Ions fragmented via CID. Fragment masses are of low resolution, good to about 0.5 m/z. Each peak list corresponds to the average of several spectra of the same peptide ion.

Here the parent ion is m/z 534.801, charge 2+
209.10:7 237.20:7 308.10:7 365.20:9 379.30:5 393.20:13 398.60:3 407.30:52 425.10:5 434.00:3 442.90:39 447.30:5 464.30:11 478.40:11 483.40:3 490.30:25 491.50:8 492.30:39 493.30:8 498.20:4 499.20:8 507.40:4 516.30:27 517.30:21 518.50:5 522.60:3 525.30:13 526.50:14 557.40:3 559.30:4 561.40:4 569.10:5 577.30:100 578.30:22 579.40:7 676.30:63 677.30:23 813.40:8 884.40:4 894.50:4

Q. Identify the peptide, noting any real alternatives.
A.
* LAAHVSPAFR, 0.99

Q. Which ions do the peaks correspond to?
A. a4 365.20, y3 or b4 393.20, y7^2 407.30, y8^2 442.90, a5 464.30, y9^2 478.40, y4 490.30, b5 492.30, b5 M+1 493.30, y5-H2O 559.30, b6-H2O 561.40, y5 577.30, y5 M+1 578.30, y6 676.30, y6 M+1 677.30, y7 813.40, y8 884.40, b9 894.50

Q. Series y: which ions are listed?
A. y4, y5, y6, y7, y8 and y9.

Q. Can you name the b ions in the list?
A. b5 and b9.